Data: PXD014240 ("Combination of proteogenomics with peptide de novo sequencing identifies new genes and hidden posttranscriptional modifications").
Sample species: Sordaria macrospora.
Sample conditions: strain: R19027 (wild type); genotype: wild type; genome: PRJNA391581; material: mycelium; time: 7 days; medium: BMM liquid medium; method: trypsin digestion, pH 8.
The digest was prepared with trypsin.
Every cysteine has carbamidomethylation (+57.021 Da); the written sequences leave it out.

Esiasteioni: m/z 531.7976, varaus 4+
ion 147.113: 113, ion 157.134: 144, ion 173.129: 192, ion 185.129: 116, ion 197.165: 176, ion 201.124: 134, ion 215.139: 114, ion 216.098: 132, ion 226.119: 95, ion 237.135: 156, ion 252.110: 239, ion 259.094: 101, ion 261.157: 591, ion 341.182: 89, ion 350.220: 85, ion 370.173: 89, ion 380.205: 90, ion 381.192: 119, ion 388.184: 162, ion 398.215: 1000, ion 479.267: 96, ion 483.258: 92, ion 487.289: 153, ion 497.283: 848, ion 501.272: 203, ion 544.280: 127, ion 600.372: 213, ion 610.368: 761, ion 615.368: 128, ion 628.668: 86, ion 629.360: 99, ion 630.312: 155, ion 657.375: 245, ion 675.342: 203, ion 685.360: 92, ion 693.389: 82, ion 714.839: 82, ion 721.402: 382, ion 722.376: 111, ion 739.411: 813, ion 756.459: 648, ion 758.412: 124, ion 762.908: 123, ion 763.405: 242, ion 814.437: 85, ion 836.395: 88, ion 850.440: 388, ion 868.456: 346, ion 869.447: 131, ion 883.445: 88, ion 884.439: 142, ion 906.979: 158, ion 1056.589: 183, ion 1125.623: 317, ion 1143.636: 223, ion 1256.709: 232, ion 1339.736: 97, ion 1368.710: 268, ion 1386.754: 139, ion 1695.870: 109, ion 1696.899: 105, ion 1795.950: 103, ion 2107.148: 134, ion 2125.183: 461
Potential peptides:
1) KLASSIGVKGDSLEELVHNK (secure)
PTMs: none
Calculated mass: 2123.1586 Da
Matched intensity: 68%
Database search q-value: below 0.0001
Source protein: AMP-dependent synthetase/ligase domain-containing protein (SMACR_01764, A0A8S9A0U6)
Position in protein: 618-637
Organism: Sordaria macrospora
Identified fragments: 147.11 y1, 261.16 y2, 398.22 y3, 497.28 y4, 610.37 y5, 739.41 y6, 868.46 y7, 1368.71 y12, 762.91 y14++, 487.29 b5, 600.37 b6, 756.46 b8, 1056.59 b11, 1143.64 b12, 1256.71 b13, 693.39 b14++, 814.44 b16++, 380.21 y3-H2O, 381.19 y3-NH3, 721.40 y6-H2O, 722.38 y6-NH3, 850.44 y7-H2O, 1125.62 b12-H2O, 157.13 internal-LA-CO, 173.13 internal-SI-CO, 185.13 internal-LA, 201.12 internal-SI, 237.14 internal-VH, 252.11 internal-HN, 259.09 internal-EE, 350.22 internal-LVH, 388.18 internal-KGDS